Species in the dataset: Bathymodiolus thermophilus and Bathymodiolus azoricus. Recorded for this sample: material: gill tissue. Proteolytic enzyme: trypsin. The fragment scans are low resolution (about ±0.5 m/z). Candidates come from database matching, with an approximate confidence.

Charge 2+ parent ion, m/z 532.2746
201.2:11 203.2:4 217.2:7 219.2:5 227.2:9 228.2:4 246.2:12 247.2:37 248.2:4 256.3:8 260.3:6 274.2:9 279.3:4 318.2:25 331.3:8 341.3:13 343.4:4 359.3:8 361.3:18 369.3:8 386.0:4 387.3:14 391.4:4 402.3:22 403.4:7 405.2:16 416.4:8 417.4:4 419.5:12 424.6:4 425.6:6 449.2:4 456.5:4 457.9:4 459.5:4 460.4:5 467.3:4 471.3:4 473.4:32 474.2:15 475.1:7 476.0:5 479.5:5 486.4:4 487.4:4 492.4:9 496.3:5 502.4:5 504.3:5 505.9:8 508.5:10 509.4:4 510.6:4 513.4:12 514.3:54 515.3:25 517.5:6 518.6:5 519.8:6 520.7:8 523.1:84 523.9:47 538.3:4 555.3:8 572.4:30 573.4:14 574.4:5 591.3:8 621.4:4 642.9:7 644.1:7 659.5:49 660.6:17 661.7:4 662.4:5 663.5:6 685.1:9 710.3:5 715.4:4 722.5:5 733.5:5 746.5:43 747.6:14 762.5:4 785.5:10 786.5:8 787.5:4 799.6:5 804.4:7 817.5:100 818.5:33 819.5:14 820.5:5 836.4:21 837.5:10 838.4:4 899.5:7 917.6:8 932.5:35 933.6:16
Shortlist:
1) MDASSVAAAIK (confidence 99%)
Mods: none
Formula: C44H78N12O16S
Monoisotopic mass: 1062.5379 Da
Precursor mass error: -3.1 ppm
Cleavages seen: 10 of 10
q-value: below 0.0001
Labelled peaks: y2 = 260.3; y3 = 331.3; y4 = 402.3; y5 = 473.4; y6 = 572.4; y7 = 659.5; y8 = 746.5; y9 = 817.5; y10 = 932.5; b2 = 247.2; b3 = 318.2; b4 = 405.2; b5 = 492.4; b6 = 591.3; b7 = 662.4; b8 = 733.5; b9 = 804.4; b10 = 917.6; y9-H2O = 799.6; b4-H2O = 387.3; b8-H2O = 715.4; b10-H2O = 899.5; a2 = 219.2; precursor-H2O++ = 523.1; y4 isotope = 403.4; y6 isotope = 573.4; y7 isotope = 660.6; y8 isotope = 747.6; y9 isotope = 818.5; y10 isotope = 933.6